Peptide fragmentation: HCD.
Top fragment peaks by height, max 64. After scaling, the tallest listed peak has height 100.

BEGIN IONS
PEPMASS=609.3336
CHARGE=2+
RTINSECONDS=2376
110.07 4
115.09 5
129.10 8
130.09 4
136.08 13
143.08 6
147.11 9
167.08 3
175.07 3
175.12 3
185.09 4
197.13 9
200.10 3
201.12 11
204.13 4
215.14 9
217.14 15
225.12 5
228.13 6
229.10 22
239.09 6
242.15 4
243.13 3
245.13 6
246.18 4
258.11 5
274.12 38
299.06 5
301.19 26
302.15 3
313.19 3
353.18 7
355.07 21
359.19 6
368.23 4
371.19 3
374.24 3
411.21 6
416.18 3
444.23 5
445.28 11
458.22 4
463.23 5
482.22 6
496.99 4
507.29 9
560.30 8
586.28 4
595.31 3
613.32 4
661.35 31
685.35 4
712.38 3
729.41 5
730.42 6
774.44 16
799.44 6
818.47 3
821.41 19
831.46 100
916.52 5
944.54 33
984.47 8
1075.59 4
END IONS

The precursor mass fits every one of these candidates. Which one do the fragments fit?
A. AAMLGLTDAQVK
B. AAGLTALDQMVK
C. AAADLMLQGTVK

Answer: A (AAMLGLTDAQVK).

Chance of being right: 0.99
Interpreted peaks: 115.09 [a2]; 129.10 [y1-H2O]; 130.09 [y1-NH3]; 143.08 [b2]; 147.11 [y1]; 197.13 [internal-LT-H2O]; 200.10 [internal-AQ]; 215.14 [internal-LT]; 217.14 [internal-ML-CO]; 228.13 [internal-QV]; 245.13 [internal-ML]; 246.18 [y2]; 274.12 [b3]; 302.15 [internal-MLG]; 374.24 [y3]; 444.23 [b5]; 445.28 [y4]; 560.30 [y5]; 661.35 [y6]; 774.44 [y7]; 831.46 [y8]; 944.54 [y9]; 1075.59 [y10]